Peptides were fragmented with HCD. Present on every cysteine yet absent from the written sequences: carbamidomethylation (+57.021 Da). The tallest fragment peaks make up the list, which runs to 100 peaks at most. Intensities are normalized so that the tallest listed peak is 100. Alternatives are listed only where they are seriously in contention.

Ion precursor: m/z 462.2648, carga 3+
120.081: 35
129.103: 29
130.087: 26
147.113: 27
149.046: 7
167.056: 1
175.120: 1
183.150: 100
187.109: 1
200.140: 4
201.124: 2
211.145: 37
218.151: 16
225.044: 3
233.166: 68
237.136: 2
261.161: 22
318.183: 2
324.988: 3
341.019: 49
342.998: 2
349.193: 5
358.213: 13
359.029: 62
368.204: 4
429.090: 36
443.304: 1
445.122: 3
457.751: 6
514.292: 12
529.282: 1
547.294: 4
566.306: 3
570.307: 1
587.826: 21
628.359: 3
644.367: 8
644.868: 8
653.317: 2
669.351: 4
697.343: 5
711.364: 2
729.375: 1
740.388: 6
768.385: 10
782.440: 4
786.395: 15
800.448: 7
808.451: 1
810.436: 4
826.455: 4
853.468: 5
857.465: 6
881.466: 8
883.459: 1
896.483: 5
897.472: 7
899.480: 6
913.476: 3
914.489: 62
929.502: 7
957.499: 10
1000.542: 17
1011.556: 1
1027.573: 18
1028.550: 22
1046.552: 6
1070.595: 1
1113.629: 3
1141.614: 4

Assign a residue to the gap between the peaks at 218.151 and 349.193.
The peaks are 131.042 apart, matching methionine (M) with residue mass 131.040.

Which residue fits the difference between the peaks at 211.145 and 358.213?
Gap of 147.068 observed, consistent with residue mass 147.068 for phenylalanine (F).

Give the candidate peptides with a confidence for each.
PLFIGGPRPTMAK
Confidence in the match: 0.99

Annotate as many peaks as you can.
  147.113 y1
  218.151 y2
  349.193 y3
  547.294 y5
  800.448 y7
  857.465 y8
  914.489 y9
  457.751 y9++
  1027.573 y10
  514.292 y10++
  587.826 y11++
  644.367 y12++
  211.145 b2
  358.213 b3
  129.103 y1-H2O
  130.087 y1-NH3
  200.140 y2-H2O
  201.124 y2-NH3
  529.282 y5-H2O
  782.440 y7-H2O
  896.483 y9-H2O
  897.472 y9-NH3
  183.150 a2
  233.166 LF-CO internal
  261.161 LF internal
  318.183 FIG internal
  368.204 GGPR internal
  120.081 imm. F
  644.868 y12++ isotope

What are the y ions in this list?
y1, y2, y3, y5, y7, y8, y9, y10, y11 and y12.

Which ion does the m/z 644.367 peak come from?
The peak at m/z 644.367 comes from y12++, that is, the last 12 residues (LFIGGPRPTMAK), charge 2+.